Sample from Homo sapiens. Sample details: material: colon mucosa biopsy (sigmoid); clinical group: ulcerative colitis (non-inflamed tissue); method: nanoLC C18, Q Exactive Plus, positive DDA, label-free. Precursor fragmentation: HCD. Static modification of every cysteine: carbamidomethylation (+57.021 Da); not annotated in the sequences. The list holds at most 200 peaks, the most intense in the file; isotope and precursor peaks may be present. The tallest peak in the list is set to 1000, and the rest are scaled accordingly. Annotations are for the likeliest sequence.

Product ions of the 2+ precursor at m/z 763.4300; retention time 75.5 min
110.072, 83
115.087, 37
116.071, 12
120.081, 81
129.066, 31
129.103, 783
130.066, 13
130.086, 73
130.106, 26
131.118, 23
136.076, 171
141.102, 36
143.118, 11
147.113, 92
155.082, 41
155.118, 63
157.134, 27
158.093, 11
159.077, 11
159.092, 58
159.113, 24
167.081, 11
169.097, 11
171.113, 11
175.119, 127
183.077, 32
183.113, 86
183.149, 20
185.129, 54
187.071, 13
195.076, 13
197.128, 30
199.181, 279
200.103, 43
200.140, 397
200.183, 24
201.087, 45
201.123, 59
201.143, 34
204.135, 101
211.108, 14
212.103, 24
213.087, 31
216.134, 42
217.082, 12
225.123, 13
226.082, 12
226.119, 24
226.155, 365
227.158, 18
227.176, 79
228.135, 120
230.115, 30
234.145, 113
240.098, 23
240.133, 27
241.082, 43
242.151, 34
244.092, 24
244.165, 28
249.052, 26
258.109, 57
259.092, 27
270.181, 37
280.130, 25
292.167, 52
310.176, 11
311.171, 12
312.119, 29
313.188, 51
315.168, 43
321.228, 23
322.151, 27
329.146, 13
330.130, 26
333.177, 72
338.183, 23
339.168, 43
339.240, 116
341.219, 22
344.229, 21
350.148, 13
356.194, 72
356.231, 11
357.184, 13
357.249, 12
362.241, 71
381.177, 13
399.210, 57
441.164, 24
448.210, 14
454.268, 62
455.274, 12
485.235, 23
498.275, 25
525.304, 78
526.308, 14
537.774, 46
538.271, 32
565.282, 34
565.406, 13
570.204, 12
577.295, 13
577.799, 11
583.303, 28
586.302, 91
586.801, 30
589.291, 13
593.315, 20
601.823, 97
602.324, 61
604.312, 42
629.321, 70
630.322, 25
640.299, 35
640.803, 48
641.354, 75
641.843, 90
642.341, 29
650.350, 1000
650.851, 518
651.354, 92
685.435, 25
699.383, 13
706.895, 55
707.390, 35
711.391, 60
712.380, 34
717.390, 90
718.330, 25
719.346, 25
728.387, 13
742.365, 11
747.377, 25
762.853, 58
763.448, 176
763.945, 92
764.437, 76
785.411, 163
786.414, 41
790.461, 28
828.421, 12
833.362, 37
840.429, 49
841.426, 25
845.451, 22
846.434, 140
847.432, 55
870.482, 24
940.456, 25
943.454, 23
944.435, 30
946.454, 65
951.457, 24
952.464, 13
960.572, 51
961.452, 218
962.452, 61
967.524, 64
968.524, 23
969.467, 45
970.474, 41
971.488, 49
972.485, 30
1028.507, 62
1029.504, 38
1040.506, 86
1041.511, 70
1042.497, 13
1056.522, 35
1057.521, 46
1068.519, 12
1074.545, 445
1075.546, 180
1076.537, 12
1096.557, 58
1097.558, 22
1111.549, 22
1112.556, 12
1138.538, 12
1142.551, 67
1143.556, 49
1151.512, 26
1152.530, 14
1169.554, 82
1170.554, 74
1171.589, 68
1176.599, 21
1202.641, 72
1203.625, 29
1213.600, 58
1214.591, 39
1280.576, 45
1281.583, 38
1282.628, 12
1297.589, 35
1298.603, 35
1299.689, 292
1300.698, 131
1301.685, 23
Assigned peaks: 147.113: y1, 204.135: y2, 333.177: y3, 604.312: y5, 717.390: y6, 846.434: y7, 961.452: y8, 1074.545: y9, 537.774: y9++, 1202.641: y10, 601.823: y10++, 1299.689: y11, 650.350: y11++, 706.895: y12++, 227.176: b2, 565.406: b5, 129.103: y1-H2O, 130.086: y1-NH3, 315.168: y3-H2O, 699.383: y6-H2O, 828.421: y7-H2O, 943.454: y8-H2O, 944.435: y8-NH3, 1057.521: y9-NH3, 593.315: y10-NH3++, 641.843: y11-NH3++, 199.181: a2, 339.240: int LPK, 454.268: int PKLD, 130.106: y1-H2O iso1, 200.183: a2 iso1, 455.274: int PKLD iso1, 538.271: y9++ iso1, 602.324: y10++ iso1, 642.341: y11-NH3++ iso1, 650.851: y11++ iso1, 651.354: y11++ iso2, 847.432: y7 iso1, 962.452: y8 iso1, 1075.546: y9 iso1, 1300.698: y11 iso1
Possible peptides:
  LLPKLDELRDEGK: 90%
Mods: none
Theoretical neutral mass: 1524.8512 Da
Error: -3.7 ppm
Intensity explained: 45%
Organism: Homo sapiens
Stretches of unproven order: R9-D10